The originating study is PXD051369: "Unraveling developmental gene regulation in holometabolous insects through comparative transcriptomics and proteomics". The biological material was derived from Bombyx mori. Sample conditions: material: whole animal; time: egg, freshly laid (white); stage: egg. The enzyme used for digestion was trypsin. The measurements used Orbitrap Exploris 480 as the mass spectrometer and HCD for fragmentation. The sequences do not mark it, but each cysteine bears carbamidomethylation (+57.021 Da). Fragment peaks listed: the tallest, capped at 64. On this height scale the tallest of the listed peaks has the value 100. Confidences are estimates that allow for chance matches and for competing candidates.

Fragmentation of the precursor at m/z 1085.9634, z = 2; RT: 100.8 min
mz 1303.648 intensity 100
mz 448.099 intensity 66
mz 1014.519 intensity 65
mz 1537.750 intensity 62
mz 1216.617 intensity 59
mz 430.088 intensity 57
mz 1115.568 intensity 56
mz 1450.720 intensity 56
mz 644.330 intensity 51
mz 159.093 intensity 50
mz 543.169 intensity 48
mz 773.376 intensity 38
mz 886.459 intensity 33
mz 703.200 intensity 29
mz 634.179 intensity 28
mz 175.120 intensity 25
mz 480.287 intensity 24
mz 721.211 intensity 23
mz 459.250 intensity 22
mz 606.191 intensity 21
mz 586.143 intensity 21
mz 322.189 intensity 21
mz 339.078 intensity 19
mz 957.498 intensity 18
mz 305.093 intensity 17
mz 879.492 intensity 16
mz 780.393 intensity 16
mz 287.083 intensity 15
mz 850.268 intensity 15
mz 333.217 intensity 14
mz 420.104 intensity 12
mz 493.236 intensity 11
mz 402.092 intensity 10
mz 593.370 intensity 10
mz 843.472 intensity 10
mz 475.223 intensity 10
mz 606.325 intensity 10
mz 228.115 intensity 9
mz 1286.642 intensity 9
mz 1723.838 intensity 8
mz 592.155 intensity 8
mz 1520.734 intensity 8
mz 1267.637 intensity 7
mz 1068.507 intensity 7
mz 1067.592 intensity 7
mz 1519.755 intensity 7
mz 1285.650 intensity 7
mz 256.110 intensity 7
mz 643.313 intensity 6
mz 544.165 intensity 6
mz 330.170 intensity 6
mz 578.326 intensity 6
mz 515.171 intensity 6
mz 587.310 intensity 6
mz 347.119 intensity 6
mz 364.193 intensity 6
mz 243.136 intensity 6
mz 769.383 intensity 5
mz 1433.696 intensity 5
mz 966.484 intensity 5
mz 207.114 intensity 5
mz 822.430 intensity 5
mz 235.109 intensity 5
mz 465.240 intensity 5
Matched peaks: none
Sequences that fit: not identified
Observed mass: 2169.912 Da